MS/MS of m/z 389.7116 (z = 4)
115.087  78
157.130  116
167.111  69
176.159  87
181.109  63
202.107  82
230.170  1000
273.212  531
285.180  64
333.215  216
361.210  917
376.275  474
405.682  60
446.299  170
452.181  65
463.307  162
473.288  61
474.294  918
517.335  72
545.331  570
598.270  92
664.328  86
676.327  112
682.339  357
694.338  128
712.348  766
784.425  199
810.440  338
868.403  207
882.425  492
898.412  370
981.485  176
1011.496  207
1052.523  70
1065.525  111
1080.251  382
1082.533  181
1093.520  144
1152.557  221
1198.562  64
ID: (+229.16)-MLAIADPNSK(+229.16) + a calcium ion in place of two protons (+37.947 Da) (site open) (90%)
Neutral mass: 1554.817 Da
Explained peaks: 376.275 [y1], 463.307 [y2], 898.412 [y6], 1011.496 [y7], 1082.533 [y8], 361.210 [b1], 474.294 [b2], 545.331 [b3], 882.425 [b6], 1093.520 [b8], 405.682 [y5-NH3++], 333.215 [a1], 446.299 [a2], 517.335 [a3], 1065.525 [a8], 230.170 [tag ion]

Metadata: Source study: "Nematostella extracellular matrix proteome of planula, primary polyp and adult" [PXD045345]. Species sampled: Nematostella vectensis. Conditions of this sample: material: decellularized mesoglea (extracellular matrix). The sample was digested using trypsin. Instrument | Q Exactive.